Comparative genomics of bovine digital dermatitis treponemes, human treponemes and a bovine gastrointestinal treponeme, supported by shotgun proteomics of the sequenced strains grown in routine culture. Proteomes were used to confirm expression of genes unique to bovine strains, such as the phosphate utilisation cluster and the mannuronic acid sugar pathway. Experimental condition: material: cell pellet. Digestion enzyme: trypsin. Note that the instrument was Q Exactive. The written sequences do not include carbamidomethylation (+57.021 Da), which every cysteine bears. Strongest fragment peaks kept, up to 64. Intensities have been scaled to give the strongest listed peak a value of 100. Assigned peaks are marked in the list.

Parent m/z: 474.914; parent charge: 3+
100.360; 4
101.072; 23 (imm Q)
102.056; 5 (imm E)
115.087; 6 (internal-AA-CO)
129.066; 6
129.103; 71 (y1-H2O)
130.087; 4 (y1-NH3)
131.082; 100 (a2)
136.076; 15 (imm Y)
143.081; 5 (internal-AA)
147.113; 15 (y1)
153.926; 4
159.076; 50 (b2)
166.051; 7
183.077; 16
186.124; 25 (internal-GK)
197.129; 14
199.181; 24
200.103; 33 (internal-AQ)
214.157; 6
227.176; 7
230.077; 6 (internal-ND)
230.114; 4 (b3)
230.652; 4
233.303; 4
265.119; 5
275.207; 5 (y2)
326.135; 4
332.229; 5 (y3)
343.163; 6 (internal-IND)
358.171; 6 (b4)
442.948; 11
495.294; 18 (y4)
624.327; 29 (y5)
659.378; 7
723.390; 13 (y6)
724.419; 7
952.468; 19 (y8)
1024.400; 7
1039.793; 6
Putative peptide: SAAQINDVEYGKK
Chance of being right: 0.99
Runners-up: nothing close
Mods: none
Theoretical neutral mass: 1421.7151 Da
Matched intensity: 77%
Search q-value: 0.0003
Measured neutral mass: 1421.720 Da
Residues the ladder does not order: S1-A2, N6-D7